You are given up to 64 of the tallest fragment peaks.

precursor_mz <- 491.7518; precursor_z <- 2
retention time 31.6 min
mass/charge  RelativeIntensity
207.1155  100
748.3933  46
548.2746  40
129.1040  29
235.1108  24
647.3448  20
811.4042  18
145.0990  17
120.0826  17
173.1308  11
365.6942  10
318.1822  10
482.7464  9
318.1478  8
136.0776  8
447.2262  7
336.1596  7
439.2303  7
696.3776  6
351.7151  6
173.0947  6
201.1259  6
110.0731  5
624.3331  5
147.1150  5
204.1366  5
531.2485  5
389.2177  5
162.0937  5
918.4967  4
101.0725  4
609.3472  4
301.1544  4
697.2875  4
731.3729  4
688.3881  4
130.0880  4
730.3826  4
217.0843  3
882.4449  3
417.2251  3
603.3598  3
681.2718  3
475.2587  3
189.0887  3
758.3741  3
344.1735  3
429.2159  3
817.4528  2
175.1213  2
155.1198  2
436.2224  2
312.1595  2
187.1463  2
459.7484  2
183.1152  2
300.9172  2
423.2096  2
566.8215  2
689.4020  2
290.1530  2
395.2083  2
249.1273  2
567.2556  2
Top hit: SFTVTENGK (confidence 99%)
Mods: none; Chemical formula: C42H67N11O16; Matched intensity: 71%; Bond coverage: 7 of 8; Measured neutral mass: 981.489 Da; Order taken from the database: S1-F2
Peak annotations: 120.0826 = F immonium, 129.1040 = y1-18, 130.0880 = y1-17, 147.1150 = y1, 173.1308 = int. TV-28, 183.1152 = int. TV-18, 201.1259 = int. TV, 204.1366 = y2, 207.1155 = a2, 235.1108 = b2, 249.1273 = int. FT, 301.1544 = y3-17, 318.1478 = b3-18, 318.1822 = y3, 336.1596 = b3, 365.6942 = y7-18^2, 429.2159 = y4-18, 439.2303 = y8-18^2, 447.2262 = y4, 482.7464 = prec-18^2, 531.2485 = y5-17, 548.2746 = y5, 647.3448 = y6, 730.3826 = y7-18, 731.3729 = y7-17, 748.3933 = y7

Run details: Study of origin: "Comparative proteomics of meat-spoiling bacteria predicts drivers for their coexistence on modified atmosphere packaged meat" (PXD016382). Experimental condition: material: bacterial cells; medium: meat simulation medium; time: exponential growth phase. The proteins had been digested by trypsin. Acquired on Q Exactive HF-X with HCD.